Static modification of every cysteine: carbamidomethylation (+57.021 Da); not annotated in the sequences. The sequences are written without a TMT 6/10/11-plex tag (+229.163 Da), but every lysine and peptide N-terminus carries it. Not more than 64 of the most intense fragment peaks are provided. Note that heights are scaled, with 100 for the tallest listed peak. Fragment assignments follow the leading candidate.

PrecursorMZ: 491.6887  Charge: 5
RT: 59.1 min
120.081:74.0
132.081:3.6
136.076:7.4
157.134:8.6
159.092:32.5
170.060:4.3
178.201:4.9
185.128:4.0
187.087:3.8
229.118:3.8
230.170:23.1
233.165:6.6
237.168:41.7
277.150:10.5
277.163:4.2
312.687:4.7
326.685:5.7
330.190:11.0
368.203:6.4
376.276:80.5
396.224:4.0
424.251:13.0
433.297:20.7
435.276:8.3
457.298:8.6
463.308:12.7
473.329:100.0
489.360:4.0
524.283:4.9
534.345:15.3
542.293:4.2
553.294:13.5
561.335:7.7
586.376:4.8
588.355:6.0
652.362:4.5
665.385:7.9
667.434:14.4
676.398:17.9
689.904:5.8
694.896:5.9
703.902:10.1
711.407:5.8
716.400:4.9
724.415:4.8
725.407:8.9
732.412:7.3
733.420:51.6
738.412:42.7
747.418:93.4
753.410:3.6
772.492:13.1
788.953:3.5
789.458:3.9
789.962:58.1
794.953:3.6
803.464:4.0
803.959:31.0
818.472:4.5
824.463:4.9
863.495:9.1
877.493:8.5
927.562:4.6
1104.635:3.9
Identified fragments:
| m/z | ion |
|---|---|
| 376.28 | y1+ |
| 473.33 | y2+ |
| 237.17 | y2++ |
| 588.36 | y3+ |
| 424.25 | b2+ |
| 553.29 | b3+ |
| 277.15 | b3++ |
| 652.36 | b4+ |
| 326.69 | b4++ |
| 753.41 | b5+ |
| 561.34 | b8++ |
| 703.90 | b11++ |
| 747.42 | b12++ |
| 803.96 | b13++ |
| 877.49 | b14++ |
| 368.20 | b5-H2O++ |
| 1104.64 | b8-NH3+ |
| 694.90 | b11-H2O++ |
| 738.41 | b12-H2O++ |
| 794.95 | b13-H2O++ |
| 229.12 | int(EV) |
| 120.08 | immonium F |
| 230.17 | cleaved tag |
Matches:
  GHEVTVLRPSTSIFLDPK (prob. 99%)
Mods: only the fixed ones | Formula: C106[13C]8H186N26[15N]2O31 | Precursor error: +0.9 ppm | Matched intensity: 59% | Organism: Mus musculus | Precursor neutral mass: 2453.407 Da

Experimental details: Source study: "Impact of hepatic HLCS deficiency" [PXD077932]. Species: Mus musculus. Conditions of this sample: run type: fraction series; material: liver; genotype: Hlcs floxed; time: 24 h fasted; tmt mix: eGFP-injected control and iCre-injected Hlcs liver knockout; fraction: 10. Proteolysis was carried out with trypsin. Peptides were fragmented with HCD and the spectra were recorded on Orbitrap Fusion Lumos.